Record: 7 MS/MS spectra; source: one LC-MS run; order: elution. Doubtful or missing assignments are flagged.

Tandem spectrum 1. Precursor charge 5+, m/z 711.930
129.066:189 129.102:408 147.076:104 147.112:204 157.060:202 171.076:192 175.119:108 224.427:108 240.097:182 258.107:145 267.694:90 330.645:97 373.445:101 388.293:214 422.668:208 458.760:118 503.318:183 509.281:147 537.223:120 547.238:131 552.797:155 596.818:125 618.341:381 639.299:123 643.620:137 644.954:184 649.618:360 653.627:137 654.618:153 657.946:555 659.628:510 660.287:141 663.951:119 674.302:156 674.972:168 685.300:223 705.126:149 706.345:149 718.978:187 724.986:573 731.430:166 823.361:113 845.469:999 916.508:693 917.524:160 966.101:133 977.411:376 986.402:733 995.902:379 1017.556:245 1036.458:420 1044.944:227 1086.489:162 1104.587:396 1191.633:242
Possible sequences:
1) EQHQHSDLDSNQTHSSGTVTSSSSTANIDDLKK as its M+1 isotope	moderate, 70%
2) EQHQHSDLDSN(deam)QTHSSGTVTSSSSTANIDDLKK	very low, 15%
3) EQHQHSDLDSNQ(deam)THSSGTVTSSSSTANIDDLKK	very low, 5%
From protein: Cytoskeleton-associated protein 5 (CKAP5, Q14008); Neutral mass: 3554.614 Da (M+1 peak)
Assignments under the best match: 129.102 -> y1-H2O+, 147.112 -> y1+, 240.097 -> b2-H2O+, 258.107 -> b2+, 330.645 -> b5++, 388.293 -> y3+, 422.668 -> b7-H2O++, 458.760 -> y8++, 503.318 -> y4+, 509.281 -> y9++, 537.223 -> b9-NH3++, 552.797 -> y10++, 618.341 -> y5+, 660.287 -> b5+, 663.951 -> b18+++, 731.430 -> y6+, 845.469 -> y7+, 916.508 -> y8+, 986.402 -> b18-H2O++, 1017.556 -> y9+, 1044.944 -> b19++, 1104.587 -> y10+, 1191.633 -> y11+

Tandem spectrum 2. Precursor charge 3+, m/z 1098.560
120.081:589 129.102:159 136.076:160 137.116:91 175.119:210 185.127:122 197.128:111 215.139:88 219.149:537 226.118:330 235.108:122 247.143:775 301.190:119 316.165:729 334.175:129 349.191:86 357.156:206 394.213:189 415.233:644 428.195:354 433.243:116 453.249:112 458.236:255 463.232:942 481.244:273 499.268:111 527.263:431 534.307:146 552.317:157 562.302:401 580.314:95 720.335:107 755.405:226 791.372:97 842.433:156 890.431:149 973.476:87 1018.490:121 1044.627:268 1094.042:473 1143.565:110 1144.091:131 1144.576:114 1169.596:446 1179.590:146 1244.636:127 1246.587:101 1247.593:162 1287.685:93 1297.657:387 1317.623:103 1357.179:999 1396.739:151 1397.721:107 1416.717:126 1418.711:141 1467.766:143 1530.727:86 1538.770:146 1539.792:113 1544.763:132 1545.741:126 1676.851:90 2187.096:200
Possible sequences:
1) FVFSVPQMAVPEGDLHAAVGAPVMSPLSPGER as its M+1 isotope	high, 90%
Explained intensity: 72%; From protein: Protein AHNAK2 (AHNAK2, Q8IVF2); Neutral mass: 3292.658 Da (M+1 peak)
Assignments: 120.081 -> imm(F), 175.119 -> y1+, 197.128 -> internal-VP, 219.149 -> a2+, 226.118 -> internal-PQ, 235.108 -> internal-FS, 247.143 -> b2+, 316.165 -> internal-VFS-H2O, 334.175 -> internal-VFS, 357.156 -> internal-PQM, 394.213 -> b3+, 428.195 -> internal-PQMA, 433.243 -> internal-VFSV, 453.249 -> a4+, 458.236 -> y4+, 463.232 -> b4-H2O+, 481.244 -> b4+, 527.263 -> y5-H2O+, 552.317 -> a5+, 562.302 -> b5-H2O+, 580.314 -> b5+, 755.405 -> y7+, 842.433 -> y8+, 973.476 -> y9+, 1018.490 -> b20-NH3++, 1094.042 -> y22++, 1143.565 -> y23++, 1169.596 -> y11+, 1244.636 -> y25++, 1297.657 -> y13+, 1357.179 -> y27++, 1396.739 -> y14+, 1397.721 -> y28-H2O++, 1467.766 -> y15+, 2187.096 -> y22+

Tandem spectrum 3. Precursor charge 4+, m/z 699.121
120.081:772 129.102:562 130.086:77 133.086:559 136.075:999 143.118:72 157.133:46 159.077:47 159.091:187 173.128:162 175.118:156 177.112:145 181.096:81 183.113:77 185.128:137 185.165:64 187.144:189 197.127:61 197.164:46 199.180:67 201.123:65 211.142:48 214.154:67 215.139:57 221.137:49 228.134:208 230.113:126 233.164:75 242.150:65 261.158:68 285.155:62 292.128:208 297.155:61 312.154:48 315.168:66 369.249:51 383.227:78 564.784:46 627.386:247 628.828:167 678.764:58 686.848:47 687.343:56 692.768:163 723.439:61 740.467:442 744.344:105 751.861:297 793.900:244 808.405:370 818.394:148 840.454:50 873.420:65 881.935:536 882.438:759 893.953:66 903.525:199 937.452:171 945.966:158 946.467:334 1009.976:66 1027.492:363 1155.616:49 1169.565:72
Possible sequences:
1) KITLNGIYQFIMDRFPFYRENK	high, 90%
Explained intensity: 67%; From protein: Forkhead box protein C2 (FOXC2, Q99958); Neutral mass: 2792.455 Da
Assignments: 120.081 -> imm(F), 129.102 -> y1-H2O+, 130.086 -> y1-NH3+, 136.075 -> imm(Y), 187.144 -> internal-IT-CO, 197.127 -> internal-IT-H2O, 215.139 -> internal-IT, 228.134 -> internal-LN, 261.158 -> y2+, 285.155 -> internal-LNG, 292.128 -> internal-YQ, 627.386 -> b6+, 628.828 -> y9++, 723.439 -> b7-NH3+, 740.467 -> b7+, 751.861 -> y11++, 808.405 -> y12++, 873.420 -> y13-NH3++, 881.935 -> y13++, 882.438 -> y13++ isotope, 903.525 -> b8+, 937.452 -> y14-NH3++, 945.966 -> y14++, 946.467 -> y14++ isotope, 1027.492 -> y15++, 1169.565 -> y18++

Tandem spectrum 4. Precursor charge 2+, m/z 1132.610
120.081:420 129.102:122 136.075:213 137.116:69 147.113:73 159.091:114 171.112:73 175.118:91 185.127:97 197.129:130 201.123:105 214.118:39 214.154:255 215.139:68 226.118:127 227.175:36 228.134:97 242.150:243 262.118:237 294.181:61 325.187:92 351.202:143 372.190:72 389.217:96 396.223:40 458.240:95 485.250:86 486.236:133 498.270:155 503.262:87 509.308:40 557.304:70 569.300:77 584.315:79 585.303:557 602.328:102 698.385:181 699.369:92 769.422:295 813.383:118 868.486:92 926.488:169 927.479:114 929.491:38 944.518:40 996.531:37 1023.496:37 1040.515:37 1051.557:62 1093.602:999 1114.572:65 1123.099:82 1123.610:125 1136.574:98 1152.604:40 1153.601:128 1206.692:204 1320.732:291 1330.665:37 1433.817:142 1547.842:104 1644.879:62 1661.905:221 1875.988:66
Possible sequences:
1) QIFNVNNLNLPQVALSFGFK as its M+1 isotope	moderate, 80%
2) QIFNVN(deam)NLNLPQVALSFGFK	very low, 10%
From protein: ATP-dependent RNA helicase DDX18 (DDX18, Q9NVP1); Neutral mass: 2263.205 Da (M+1 peak)
Assignments under the best match: 120.081 -> imm(F), 129.102 -> y1-H2O+, 147.113 -> y1+, 171.112 -> internal-VA, 185.127 -> internal-AL, 201.123 -> internal-LS, 214.118 -> internal-NV, 214.154 -> a2+, 226.118 -> internal-PQ, 228.134 -> internal-NL, 242.150 -> b2+, 262.118 -> internal-FN, 294.181 -> y2+, 325.187 -> internal-NLP, 351.202 -> y3+, 372.190 -> b3-NH3+, 389.217 -> b3+, 396.223 -> internal-PQVA, 485.250 -> b4-H2O+, 486.236 -> b4-NH3+, 498.270 -> y4+, 503.262 -> b4+, 509.308 -> internal-PQVAL, 584.315 -> b5-H2O+, 585.303 -> y5+, 602.328 -> b5+, 698.385 -> y6+, 769.422 -> y7+, 813.383 -> b7-NH3+, 868.486 -> y8+, 929.491 -> y17-NH3++, 1040.515 -> b9-NH3+, 1093.602 -> y10+, 1123.099 -> precursor-H2O++, 1123.610 -> precursor-NH3++, 1152.604 -> b10-H2O+, 1153.601 -> b10-NH3+, 1206.692 -> y11+, 1320.732 -> y12+, 1433.817 -> y13+, 1547.842 -> y14+, 1644.879 -> y15-NH3+, 1661.905 -> y15+

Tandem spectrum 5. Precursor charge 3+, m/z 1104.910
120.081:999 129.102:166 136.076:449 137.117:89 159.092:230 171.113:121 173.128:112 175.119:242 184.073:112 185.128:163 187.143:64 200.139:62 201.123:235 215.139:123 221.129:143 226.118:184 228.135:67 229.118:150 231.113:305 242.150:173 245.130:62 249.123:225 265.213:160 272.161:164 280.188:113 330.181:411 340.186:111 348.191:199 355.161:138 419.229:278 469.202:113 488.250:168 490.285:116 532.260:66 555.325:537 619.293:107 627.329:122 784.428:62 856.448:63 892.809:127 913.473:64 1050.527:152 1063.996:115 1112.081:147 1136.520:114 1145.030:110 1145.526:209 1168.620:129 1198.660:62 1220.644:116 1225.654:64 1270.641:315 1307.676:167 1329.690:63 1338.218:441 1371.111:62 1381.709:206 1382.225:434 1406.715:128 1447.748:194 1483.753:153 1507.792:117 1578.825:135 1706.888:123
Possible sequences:
1) FTVAMSPELIQQFLQATVSGLHETQPPSVR as its M+1 isotope	high, 90%
Explained intensity: 59%; From protein: Importin-9 (IPO9, Q96P70); Neutral mass: 3311.708 Da (M+1 peak)
Assignments: 120.081 -> imm(F), 171.113 -> internal-VA, 173.128 -> internal-TV-CO, 175.119 -> y1+, 201.123 -> internal-TV, 221.129 -> a2+, 226.118 -> internal-QP, 231.113 -> b2-H2O+, 242.150 -> internal-IQ, 249.123 -> b2+, 272.161 -> internal-TVA, 330.181 -> b3-H2O+, 340.186 -> internal-PEL, 348.191 -> b3+, 419.229 -> b4+, 532.260 -> b5-H2O+, 555.325 -> y5+, 619.293 -> b6-H2O+, 784.428 -> y7+, 913.473 -> y8+, 1050.527 -> y9+, 1112.081 -> y20++, 1168.620 -> y21++, 1220.644 -> y11+, 1307.676 -> y12+, 1329.690 -> y24-NH3++, 1338.218 -> y24++, 1381.709 -> y25++, 1406.715 -> y13+, 1507.792 -> y14+, 1578.825 -> y15+, 1706.888 -> y16+

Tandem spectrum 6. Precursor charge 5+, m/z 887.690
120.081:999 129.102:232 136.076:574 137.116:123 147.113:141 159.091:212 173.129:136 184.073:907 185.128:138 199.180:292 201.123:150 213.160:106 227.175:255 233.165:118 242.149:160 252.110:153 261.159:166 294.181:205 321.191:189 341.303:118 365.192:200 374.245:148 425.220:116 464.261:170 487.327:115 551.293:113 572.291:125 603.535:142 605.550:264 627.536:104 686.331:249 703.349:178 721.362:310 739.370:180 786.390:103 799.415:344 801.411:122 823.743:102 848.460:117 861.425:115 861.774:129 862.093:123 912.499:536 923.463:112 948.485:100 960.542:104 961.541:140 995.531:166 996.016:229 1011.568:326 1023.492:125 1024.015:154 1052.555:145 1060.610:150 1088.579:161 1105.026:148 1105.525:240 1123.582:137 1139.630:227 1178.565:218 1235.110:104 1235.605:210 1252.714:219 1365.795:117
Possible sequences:
1) NHLVSSTPATDYFLQQKDYFIIFLLILLQVIINFMFK as its M+1 isotope	high, 90%
Explained intensity: 63%; From protein: Oxysterol-binding protein-related protein 8 (OSBPL8, Q9BZF1); Neutral mass: 4433.414 Da (M+1 peak)
Assignments: 120.081 -> imm(F), 129.102 -> y1-H2O+, 136.076 -> imm(Y), 147.113 -> y1+, 199.180 -> internal-II-CO, 213.160 -> internal-LV, 227.175 -> internal-II, 233.165 -> internal-FL-CO, 242.149 -> internal-LQ, 252.110 -> b2+, 261.159 -> internal-FL, 294.181 -> y2+, 365.192 -> b3+, 374.245 -> internal-FII, 425.220 -> y3+, 464.261 -> b4+, 487.327 -> internal-IIFL, 551.293 -> b5+, 572.291 -> y4+, 686.331 -> y5+, 721.362 -> b7-H2O+, 739.370 -> b7+, 799.415 -> y6+, 823.743 -> b21+++, 861.425 -> b22+++, 912.499 -> y7+, 1011.568 -> y8+, 1023.492 -> b18++, 1105.026 -> b19++, 1105.525 -> b11-H2O+, 1139.630 -> y9+, 1178.565 -> b20++, 1235.110 -> b21++, 1235.605 -> b21++ isotope, 1252.714 -> y10+, 1365.795 -> y11+

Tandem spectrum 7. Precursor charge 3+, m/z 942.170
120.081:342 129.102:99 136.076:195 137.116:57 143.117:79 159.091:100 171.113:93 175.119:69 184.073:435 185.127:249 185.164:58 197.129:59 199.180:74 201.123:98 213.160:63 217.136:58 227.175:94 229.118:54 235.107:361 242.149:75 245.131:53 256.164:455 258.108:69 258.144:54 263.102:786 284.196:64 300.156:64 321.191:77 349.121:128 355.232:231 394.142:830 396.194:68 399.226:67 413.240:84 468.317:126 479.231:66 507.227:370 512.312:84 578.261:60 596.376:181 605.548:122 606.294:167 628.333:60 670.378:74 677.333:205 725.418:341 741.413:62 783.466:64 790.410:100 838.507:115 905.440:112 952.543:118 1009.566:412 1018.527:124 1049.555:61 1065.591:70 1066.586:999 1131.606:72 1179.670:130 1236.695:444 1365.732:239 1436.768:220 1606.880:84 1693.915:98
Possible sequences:
1) DFMIVALDLLSGLAEGLGGHVEQ(deam)LVAR	very high, 98%
Explained intensity: 52%; From protein: Transportin-2 (TNPO2, O14787); Neutral mass: 2823.488 Da
Assignments: 120.081 -> imm(F), 143.117 -> internal-VA-CO, 171.113 -> internal-VA, 175.119 -> y1+, 185.127 -> internal-AL, 185.164 -> internal-IV-CO, 199.180 -> internal-LL-CO, 201.123 -> internal-LS, 213.160 -> internal-IV, 217.136 -> internal-MI-CO, 227.175 -> internal-LL, 229.118 -> internal-LD, 235.107 -> a2+, 242.149 -> internal-GLA, 245.131 -> internal-MI, 258.108 -> internal-AEG, 258.144 -> internal-LSG, 263.102 -> b2+, 284.196 -> internal-IVA, 300.156 -> internal-ALD, 394.142 -> b3+, 399.226 -> y7-H2O++, 413.240 -> internal-ALDL, 479.231 -> a4+, 507.227 -> b4+, 606.294 -> b5+, 677.333 -> b6+, 790.410 -> b7+, 905.440 -> b8+, 1018.527 -> b9+, 1049.555 -> y10-NH3+, 1065.591 -> y21-H2O++, 1131.606 -> b10+, 1365.732 -> y13+, 1436.768 -> y14+, 1606.880 -> y16+

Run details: The sample was prepared from Homo sapiens. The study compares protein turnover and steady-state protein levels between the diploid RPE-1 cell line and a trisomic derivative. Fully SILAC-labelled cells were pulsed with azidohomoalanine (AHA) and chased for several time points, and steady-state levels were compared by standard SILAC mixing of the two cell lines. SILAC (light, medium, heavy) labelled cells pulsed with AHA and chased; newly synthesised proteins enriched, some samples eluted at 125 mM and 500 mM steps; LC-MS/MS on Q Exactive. Sample conditions: material: cells. Proteins were digested with trypsin. The peptide ions were fragmented by HCD.